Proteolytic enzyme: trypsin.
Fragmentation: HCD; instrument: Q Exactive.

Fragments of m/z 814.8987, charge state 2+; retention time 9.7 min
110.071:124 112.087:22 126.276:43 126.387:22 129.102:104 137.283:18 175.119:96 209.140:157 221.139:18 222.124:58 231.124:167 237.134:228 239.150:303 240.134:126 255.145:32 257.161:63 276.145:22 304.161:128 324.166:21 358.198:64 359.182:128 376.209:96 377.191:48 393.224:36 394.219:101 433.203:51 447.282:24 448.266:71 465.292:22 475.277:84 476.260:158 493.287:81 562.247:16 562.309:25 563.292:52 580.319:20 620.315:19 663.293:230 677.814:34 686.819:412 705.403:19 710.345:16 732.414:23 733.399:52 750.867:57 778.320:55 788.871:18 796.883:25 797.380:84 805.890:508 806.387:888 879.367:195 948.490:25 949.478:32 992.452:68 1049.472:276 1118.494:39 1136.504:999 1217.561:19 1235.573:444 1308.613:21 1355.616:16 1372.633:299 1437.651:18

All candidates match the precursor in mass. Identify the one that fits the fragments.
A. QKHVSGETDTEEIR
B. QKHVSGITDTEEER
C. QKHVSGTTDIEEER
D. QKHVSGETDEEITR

(B)
b and y ions with a match: 12 for A, 18 for B, 15 for C and 12 for D.

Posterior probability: 0.99
Fragment annotation:
175.119	y1
304.161	y2
433.203	y3
562.247	y4
663.293	y5
778.320	y6
879.367	y7
992.452	y8
1049.472	y9
1136.504	y10
1235.573	y11
1372.633	y12
686.819	y12++
750.867	y13++
257.161	b2
394.219	b3
493.287	b4
580.319	b5
1118.494	y10-H2O
1217.561	y11-H2O
1355.616	y12-NH3
677.814	y12-H2O++
239.150	b2-H2O
240.134	b2-NH3
376.209	b3-H2O
377.191	b3-NH3
475.277	b4-H2O
476.260	b4-NH3
562.309	b5-H2O
563.292	b5-NH3
620.315	b6-NH3
732.414	b7-H2O
733.399	b7-NH3
948.490	b9-H2O
949.478	b9-NH3
1308.613	b12-NH3
1437.651	b13-NH3
465.292	a4
805.890	precursor-H2O++
806.387	precursor-NH3++
209.140	internal HV-CO
237.134	internal HV
324.166	internal HVS
110.071	imm(H)
112.087	imm(R-NH3)